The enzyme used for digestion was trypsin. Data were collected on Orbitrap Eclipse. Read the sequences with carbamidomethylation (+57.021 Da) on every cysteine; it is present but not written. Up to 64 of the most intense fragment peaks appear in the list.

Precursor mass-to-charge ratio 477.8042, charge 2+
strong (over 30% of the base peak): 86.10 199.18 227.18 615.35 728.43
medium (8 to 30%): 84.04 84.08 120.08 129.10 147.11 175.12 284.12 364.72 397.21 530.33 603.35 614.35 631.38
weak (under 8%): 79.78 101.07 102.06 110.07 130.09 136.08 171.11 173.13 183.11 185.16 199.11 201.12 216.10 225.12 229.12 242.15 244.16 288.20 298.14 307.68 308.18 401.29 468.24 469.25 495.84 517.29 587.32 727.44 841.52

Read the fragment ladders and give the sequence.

In neutral form, the 2+ precursor at m/z 477.8042 has a mass of 953.594 Da.

y series, reading in from the C-terminus, initial value water plus a proton (19.018):
y1 175.12: +156.10 = R
y2 288.20: +113.08 = L/I
y3 401.29: +113.09 = L/I
y4 530.33: +129.04 = E
y5 631.38: +101.05 = T
y6 728.43: +97.05 = P
y7 841.52: +113.09 = L/I
Gap from the last y ion to MH+: 113.08 = L/I

It matches LLPTEILR, which is 953.591 Da by calculation. Note that the steps do not separate L from I.

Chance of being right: 0.99
Peak assignments: 84.04 E-H2O immonium, 86.10 L/I immonium, 102.06 E immonium, 171.11 internal PT-CO, 175.12 y(1), 199.11 internal PT, 199.18 a(2), 227.18 b(2), 288.20 y(2), 307.68 y(5)-NH3 2+, 364.72 y(6) 2+, 401.29 y(3), 530.33 y(4), 614.35 y(5)-NH3, 631.38 y(5), 728.43 y(6), 841.52 y(7)